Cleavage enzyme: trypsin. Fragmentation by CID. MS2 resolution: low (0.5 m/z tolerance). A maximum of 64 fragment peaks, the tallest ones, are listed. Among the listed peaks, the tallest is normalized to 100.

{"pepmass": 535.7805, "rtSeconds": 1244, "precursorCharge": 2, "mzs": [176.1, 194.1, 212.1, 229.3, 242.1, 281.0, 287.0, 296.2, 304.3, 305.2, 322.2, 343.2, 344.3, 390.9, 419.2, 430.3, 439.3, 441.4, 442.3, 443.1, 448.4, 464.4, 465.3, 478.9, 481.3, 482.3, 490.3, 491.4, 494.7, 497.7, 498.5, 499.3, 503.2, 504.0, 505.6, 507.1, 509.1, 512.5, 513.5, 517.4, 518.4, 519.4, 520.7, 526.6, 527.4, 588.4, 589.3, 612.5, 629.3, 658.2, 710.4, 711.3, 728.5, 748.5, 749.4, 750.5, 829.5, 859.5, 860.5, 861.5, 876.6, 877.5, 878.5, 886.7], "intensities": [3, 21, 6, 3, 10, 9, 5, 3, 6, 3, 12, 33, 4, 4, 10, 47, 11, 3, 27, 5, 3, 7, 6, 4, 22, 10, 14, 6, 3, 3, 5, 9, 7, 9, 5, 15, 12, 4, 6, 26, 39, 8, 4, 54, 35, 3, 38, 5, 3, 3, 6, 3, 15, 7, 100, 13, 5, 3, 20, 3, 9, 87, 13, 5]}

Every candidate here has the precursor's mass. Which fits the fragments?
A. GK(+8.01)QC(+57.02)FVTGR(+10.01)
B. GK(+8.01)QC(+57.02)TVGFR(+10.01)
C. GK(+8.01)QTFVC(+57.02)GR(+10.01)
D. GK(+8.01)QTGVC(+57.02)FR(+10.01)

A, that is, GK(+8.01)QC(+57.02)FVTGR(+10.01). Matched b and y ions stand at 15 for A, 9 for B, 10 for C and 9 for D.

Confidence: high, 99%
Matched peaks: y2 = 242.1, y3 = 343.2, y4 = 442.3, y5 = 589.3, y6 = 749.4, y7 = 877.5, y7(2+) = 439.3, b2 = 194.1, b3 = 322.2, b5 = 629.3, b6 = 728.5, b7 = 829.5, y7-H2O = 859.5, b2-H2O = 176.1, b3-H2O = 304.3, b6-H2O = 710.4, prec-H2O(2+) = 526.6, y4+i = 443.1, y6+i = 750.5, y7+i = 878.5